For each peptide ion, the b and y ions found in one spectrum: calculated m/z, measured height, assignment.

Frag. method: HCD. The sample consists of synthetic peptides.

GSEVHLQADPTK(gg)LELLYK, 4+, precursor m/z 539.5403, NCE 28
* 609.86|100 y9²⁺
* 778.47|35 y6
* 671.03|22 y16³⁺
* 145.06|20 b2
* 310.18|17 y2
* 628.02|14 y15³⁺
* 536.34|13 y4
* 147.11|10 y1
* 937.44|9 b9
* 423.26|8 y3
* 510.81|8 y7²⁺
* 1020.61|8 y7
* 667.37|6 y10²⁺
* 751.37|6 b7
* 469.22|5 b9²⁺
* 823.46|5 y13²⁺
* 595.00|4 y14³⁺
* 623.31|4 b6
* 700.04|3 y17³⁺
* 766.92|3 y12²⁺
* 822.41|3 b8
* 866.95|3 b15²⁺
* 274.10|2 b3
* 376.19|2 b7²⁺
* 510.23|2 b5
* 561.33|2 y8²⁺
* 891.99|2 y14²⁺
* 1121.66|2 y8
* 1218.71|2 y9
* 411.71|1 b8²⁺

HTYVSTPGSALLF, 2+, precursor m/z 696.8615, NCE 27
* 1114.55|100 b11
* 1001.47|84 b10
* 501.25|57 b4
* 279.17|40 y2
* 557.78|38 b11²⁺
* 166.09|26 y1
* 689.33|25 b6
* 465.72|16 b9²⁺
* 614.32|16 b12²⁺
* 704.40|15 y7
* 1227.64|8 b12
* 422.20|5 b8²⁺
* 239.11|4 b2
* 843.40|4 b8
* 930.43|3 b9

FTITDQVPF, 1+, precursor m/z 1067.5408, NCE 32
* 263.14|100 y2
* 463.26|42 b4
* 706.34|39 y6
* 249.12|36 b2
* 578.28|29 b5
* 805.41|28 b7
* 362.21|17 y3

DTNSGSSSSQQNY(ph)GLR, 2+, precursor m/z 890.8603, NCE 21
* 782.82|100 y14²⁺
* 1219.51|98 y10
* 1045.45|74 y8
* 1132.48|73 y9
* 702.30|65 y5
* 725.80|58 y13²⁺
* 345.22|52 y3
* 175.12|50 y1
* 1306.54|50 y11
* 562.21|28 b6
* 1436.50|28 b13
* 588.25|26 y4
* 1363.56|23 y12
* 418.16|21 b4
* 1450.60|20 y13
* 951.36|19 b10
* 958.41|19 y7
* 830.36|17 y6

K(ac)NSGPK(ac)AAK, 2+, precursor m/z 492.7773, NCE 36
* 700.40|100 y7
* 814.44|55 y8
* 613.37|45 y6
* 556.35|41 y5
* 285.16|38 b2
* 289.19|37 y3
* 147.11|26 y1
* 218.15|25 y2
* 372.19|11 b3
* 459.29|7 y4
* 526.26|3 b5

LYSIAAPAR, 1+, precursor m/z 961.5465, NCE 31
* 175.12|100 y1
* 343.21|95 y3
* 364.19|73 b3
* 548.31|35 b5
* 277.15|27 b2
* 414.25|27 y4
* 485.28|24 y5
* 598.37|19 y6
* 685.40|19 y7

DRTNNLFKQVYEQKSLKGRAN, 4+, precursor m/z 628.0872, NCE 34
* 601.27|100 b5
* 714.35|64 b6
* 745.43|61 y7
* 861.42|54 b7
* 545.32|51 y5
* 417.22|48 y4
* 647.35|46 y11²⁺
* 559.29|36 b9²⁺
* 696.88|36 y12²⁺
* 658.40|30 y6
* 760.91|30 y13²⁺
* 824.96|25 y14²⁺
* 301.14|21 b5²⁺
* 133.06|20 y1
* 373.22|16 y7²⁺
* 599.33|16 y15³⁺
* 608.83|16 b10²⁺
* 989.52|16 b8
* 487.23|15 b4
* 873.53|15 y8
* 501.30|13 y9²⁺
* 565.82|11 y10²⁺
* 437.27|10 y8²⁺
* 357.68|8 b6²⁺
* 898.49|8 y15²⁺
* 617.98|7 b15³⁺
* 698.38|7 b17³⁺
* 1001.59|7 y9
* 272.14|5 b2
* 273.16|5 y5²⁺
* 754.88|5 b12²⁺
* 818.91|5 b13²⁺
* 204.10|3 y2
* 329.70|3 y6²⁺
* 360.20|3 y3
* 690.36|3 b11²⁺
* 882.96|3 b14²⁺
* 1130.63|3 y10
* 1293.69|3 y11
* 1117.57|2 b9

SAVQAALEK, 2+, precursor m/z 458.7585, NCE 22
* 379.72|100 y7²⁺
* 659.37|89 y6
* 758.44|63 y7
* 531.31|45 y5
* 159.08|43 b2
* 258.14|27 b3
* 460.28|13 y4
* 386.20|6 b4
* 389.24|6 y3
* 415.24|6 y8²⁺
* 641.36|6 b7
* 147.11|5 y1
* 276.16|5 y2
* 330.19|5 y6²⁺
* 457.24|4 b5
* 528.28|3 b6
* 829.48|3 y8
* 770.40|2 b8